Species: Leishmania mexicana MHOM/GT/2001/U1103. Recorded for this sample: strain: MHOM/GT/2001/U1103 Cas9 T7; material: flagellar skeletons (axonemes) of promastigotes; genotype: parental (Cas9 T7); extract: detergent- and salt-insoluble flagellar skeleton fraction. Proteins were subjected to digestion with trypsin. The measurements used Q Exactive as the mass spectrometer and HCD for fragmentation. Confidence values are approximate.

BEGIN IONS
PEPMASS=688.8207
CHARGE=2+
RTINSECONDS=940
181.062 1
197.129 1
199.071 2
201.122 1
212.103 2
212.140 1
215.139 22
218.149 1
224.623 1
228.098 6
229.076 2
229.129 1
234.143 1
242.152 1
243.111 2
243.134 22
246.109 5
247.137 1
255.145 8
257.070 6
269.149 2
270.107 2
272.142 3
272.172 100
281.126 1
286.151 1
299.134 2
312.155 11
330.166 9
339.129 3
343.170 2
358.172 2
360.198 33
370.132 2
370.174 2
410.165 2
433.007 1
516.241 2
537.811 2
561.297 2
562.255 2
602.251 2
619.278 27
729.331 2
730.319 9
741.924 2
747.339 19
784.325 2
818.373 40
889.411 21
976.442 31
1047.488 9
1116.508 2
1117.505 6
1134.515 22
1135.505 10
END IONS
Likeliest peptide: LESASAAQGSDGGAR
Estimated probability: 90%
Mods: none
Error: -4.3 ppm
Share of listed intensity explained: 61%
Bonds covered: 9 of 14
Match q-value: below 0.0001
From protein: Uncharacterized protein (LMXM_08_0190, E9AM98)
Location: 616-630
Species: Leishmania mexicana
Neutral mass: 1375.627 Da
Fragment annotation:
ion	m/z
a2	215.139
internal SAS-H2O	228.098
y2-NH3	229.129
b2	243.134
internal SAS	246.109
y3-NH3	286.151
b3-H2O	312.155
b3	330.166
y4-NH3	343.170
internal SAAQ	358.172
y4	360.198
y6	562.255
y7-NH3	602.251
y7	619.278
y8-H2O	729.331
y8	747.339
y9	818.373
y10	889.411
y11	976.442
y12	1047.488
y13-H2O	1116.508
y13	1134.515